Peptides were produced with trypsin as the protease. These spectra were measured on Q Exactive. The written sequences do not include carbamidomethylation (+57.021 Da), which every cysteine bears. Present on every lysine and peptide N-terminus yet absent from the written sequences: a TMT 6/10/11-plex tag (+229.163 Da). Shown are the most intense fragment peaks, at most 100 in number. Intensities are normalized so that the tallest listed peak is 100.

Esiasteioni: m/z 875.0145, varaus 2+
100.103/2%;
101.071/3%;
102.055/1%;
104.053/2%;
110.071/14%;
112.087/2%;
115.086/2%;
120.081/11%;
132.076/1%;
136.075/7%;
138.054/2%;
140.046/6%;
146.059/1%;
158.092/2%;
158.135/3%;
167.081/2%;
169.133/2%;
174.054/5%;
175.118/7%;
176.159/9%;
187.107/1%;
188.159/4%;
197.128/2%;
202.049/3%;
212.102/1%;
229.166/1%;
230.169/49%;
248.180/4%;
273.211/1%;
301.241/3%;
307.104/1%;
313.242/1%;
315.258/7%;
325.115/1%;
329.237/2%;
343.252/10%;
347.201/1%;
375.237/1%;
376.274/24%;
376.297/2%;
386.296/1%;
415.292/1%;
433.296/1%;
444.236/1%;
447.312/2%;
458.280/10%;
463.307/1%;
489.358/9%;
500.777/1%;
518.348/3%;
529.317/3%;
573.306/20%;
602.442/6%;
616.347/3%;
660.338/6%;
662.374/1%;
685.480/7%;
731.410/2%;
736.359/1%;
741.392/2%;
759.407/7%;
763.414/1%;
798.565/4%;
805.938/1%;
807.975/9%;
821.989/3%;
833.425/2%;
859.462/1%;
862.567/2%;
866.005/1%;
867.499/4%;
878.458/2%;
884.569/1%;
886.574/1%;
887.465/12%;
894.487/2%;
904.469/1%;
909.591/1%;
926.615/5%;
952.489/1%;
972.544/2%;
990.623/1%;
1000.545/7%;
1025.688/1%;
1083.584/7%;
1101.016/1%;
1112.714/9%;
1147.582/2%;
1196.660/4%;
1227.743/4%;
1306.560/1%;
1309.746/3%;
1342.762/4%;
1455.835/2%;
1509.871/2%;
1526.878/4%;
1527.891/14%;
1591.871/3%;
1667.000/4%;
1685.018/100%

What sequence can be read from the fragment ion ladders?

The precursor at m/z 875.0145, charge 2+, has a neutral mass of 1748.014 Da.

y series, C-terminal end first, starting from the mass of water plus a proton (19.018):
y1 376.274: +357.256 = K(+229.16)
y2 489.358: +113.084 = L/I
y3 602.442: +113.084 = L/I
y5 862.567: +260.125 = a mass that would fit L/I + M(+15.99), or P + Y
y6 990.623: +128.056 = Q
From the final y ion to the whole peptide (MH+): 758.40 = a gap that this step does not resolve

b series, read from the N-terminus, starting from a proton (1.007):
b1 343.252: +342.245 = L/I with the terminal +229.16
b2 458.280: +115.028 = D
b3 573.306: +115.026 = D
b4 660.338: +87.032 = S
b5 759.407: +99.069 = V
b6 887.465: +128.058 = Q
b7 1000.545: +113.080 = L/I
b8 1147.582: +147.037 = M(+15.99)
Last b ion to MH+ minus water: 583.43 = a gap that this step does not resolve

The matched sequence, IDDSVQLM(+15.99)LLK, has a theoretical mass of 1748.016 Da. Caveat: nothing in these steps tells L from I.

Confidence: 99%
Fragment ions: 230.17 intact tag, 376.27 y1, 573.31 b3, 887.47 b6, 458.28 b2, 343.25 b1, 489.36 y2, 1112.71 y8-CH4SO, 315.26 a1, 759.41 b5, 1083.58 b8-CH4SO, 685.48 y4-CH4SO, 1000.55 b7, 660.34 b4, 602.44 y3, 926.62 y6-CH4SO, 798.57 y5-CH4SO, 1227.74 y9-CH4SO, 101.07 imm Q, 1309.75 b10-CH4SO, 1147.58 b8, 731.41 a5, 862.57 y5, 741.39 b5-H2O, 104.05 imm M, 866.01 parent-H2O²⁺, 990.62 y6, 1025.69 y7-CH4SO